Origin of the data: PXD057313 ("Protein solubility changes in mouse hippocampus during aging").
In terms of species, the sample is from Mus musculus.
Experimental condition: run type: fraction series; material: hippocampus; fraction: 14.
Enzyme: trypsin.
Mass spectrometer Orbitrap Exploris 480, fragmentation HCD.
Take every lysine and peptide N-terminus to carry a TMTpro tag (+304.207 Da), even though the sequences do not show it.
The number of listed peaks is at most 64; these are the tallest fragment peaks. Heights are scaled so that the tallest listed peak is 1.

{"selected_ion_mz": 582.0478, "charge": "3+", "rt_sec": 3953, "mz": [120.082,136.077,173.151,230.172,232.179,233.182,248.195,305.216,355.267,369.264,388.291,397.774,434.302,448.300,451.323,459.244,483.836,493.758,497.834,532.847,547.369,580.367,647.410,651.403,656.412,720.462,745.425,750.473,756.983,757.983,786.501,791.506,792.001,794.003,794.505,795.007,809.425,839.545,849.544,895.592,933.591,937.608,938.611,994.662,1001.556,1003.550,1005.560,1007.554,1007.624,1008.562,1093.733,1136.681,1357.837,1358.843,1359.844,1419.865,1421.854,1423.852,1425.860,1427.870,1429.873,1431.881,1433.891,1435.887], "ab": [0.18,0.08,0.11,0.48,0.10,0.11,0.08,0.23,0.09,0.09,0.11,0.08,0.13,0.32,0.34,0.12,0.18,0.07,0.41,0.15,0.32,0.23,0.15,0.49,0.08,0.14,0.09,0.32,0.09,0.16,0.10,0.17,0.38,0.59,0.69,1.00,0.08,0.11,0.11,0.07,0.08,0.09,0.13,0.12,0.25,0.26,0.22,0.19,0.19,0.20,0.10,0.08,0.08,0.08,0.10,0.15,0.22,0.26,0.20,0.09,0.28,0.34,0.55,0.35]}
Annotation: 451.323: y1; 580.367: y2; 651.403: y3; 750.473: y4; 849.544: y5; 369.264: b1++; 397.774: b2++; 895.592: b3; 448.300: b3++; 994.662: b4; 497.834: b4++; 1093.733: b5; 547.369: b5++; 647.410: b7++; 305.216: cleaved tag
Best match: KGTVVAEK (confidence 0.99)
Molecular formula: C60[13C]21H141N13[15N]6O21 | Share of listed intensity explained: 25% | Protein match: Coronin-1A (Coro1a, O89053) | Protein positions: 207-214 | Measured neutral mass: 1743.122 Da